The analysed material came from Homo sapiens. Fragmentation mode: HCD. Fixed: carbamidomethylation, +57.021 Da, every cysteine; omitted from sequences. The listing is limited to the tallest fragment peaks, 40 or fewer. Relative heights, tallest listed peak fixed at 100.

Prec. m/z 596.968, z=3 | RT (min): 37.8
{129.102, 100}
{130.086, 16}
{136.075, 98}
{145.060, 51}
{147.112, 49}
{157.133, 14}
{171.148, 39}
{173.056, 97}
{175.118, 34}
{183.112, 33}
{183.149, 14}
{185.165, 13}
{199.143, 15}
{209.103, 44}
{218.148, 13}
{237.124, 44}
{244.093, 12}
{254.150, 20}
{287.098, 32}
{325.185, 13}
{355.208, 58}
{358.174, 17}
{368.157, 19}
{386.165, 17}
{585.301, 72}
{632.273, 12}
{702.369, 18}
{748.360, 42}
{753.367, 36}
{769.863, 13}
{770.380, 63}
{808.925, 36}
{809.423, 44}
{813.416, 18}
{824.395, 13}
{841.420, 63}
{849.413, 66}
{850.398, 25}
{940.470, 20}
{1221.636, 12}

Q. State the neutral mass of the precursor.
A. 1787.882 Da. Working: subtract the proton mass 1.00728 from the m/z, then multiply by 3.

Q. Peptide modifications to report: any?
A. Yes, specifically carbamylation on the N-terminus.

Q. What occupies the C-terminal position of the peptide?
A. That is lysine (K).

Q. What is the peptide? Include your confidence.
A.
- [Carbamyl]-ENVIRDAVTYTEHAK	confident, 99%

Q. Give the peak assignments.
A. {"129.102": "y1-H2O", "136.075": "imm. Y", "173.056": "b1", "585.301": "y5", "849.413": "y7", "841.420": "b7", "770.380": "b6", "355.208": "y3", "145.060": "a1", "147.112": "y1", "209.103": "int. HA", "809.423": "y14 2+ M+1", "748.360": "y6", "808.925": "y14 2+", "287.098": "b2", "940.470": "b8", "368.157": "b3-H2O", "813.416": "a7", "702.369": "y12 2+", "358.174": "a3", "386.165": "b3", "130.086": "y1-NH3", "218.148": "y2", "824.395": "b7-NH3"}

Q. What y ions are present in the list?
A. y1, y2, y3, y5, y6, y7, y12 and y14.

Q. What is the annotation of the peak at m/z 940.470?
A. mz=940.470; ion=b8; description=the first 8 residues (ENVIRDAV), charge 1+

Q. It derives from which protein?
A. Histone H4 (H4C1, P62805), residues 64 to 78.

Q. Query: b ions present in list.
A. b1, b2, b3, b6, b7 and b8.